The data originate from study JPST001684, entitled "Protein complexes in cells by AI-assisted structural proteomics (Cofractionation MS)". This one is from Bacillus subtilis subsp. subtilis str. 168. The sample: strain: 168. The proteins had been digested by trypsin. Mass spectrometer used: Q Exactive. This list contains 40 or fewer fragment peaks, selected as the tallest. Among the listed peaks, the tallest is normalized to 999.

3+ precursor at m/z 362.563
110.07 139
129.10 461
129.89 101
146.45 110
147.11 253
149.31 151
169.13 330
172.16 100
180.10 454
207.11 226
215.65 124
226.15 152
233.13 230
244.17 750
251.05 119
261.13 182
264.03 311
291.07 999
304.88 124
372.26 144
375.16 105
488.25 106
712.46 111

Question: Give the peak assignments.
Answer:
y1+: 147.11
y2+: 244.17
y3+: 372.26
y6+: 712.46
b2+: 261.13
b4+: 488.25
y1-H2O+: 129.10
y2-H2O+: 226.15
a2+: 233.13

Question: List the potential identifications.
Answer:
1. LM(ox)INLLKPK - 99%

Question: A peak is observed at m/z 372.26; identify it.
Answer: The peak at m/z 372.26 is y3+: the last 3 residues (KPK), charge 1+.

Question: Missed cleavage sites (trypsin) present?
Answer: Missed sites: 0.

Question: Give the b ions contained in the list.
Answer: b2 and b4.